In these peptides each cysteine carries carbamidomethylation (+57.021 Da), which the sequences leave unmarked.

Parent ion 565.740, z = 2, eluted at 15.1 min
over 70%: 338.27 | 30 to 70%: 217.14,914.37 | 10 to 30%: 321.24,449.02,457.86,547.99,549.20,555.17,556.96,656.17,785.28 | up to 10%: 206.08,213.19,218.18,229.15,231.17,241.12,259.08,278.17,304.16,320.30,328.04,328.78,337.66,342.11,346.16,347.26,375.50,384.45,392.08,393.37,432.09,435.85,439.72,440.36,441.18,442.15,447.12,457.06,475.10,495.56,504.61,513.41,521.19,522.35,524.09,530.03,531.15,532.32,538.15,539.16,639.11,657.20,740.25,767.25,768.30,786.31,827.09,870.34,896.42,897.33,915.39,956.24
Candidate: SEEETNHER
Assignment confidence: 0.99
Calculated mass: 1129.4636 Da
Intensity explained: 50%
Cleavages seen: 7 of 8
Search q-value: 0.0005
From protein: Elongation factor Ts (tsf, P80700)
Location: 198-206
Protein's organism: Bacillus subtilis
Cleavage: one end was not made by the enzyme
Peak identities:
b2 217.14
y4++ 278.17
y2 304.16
b3-H2O 328.04
y5++ 328.78
b3 346.16
y6++ 393.37
y3 441.18
y3 13C 442.15
y7++ 457.86
b4 475.10
y8-H2O++ 513.41
y8++ 522.35
y4 555.17
precursor-H2O++ 556.96
y5 656.17
y5 13C 657.20
y6-H2O 767.25
y6 785.28
y6 13C 786.31
y7-H2O 896.42
y7 914.37
y7 13C 915.39

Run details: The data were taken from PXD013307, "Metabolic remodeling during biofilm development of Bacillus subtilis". The analysed material came from Bacillus subtilis subsp. subtilis NCIB 3610 = ATCC 6051 = DSM 10. Sample details: strain: NCIB 3610; material: pellicle biofilm cells; time: 32 h. Digestion: trypsin. Fragmentation by HCD. The fragment scans are low resolution (about ±0.5 m/z).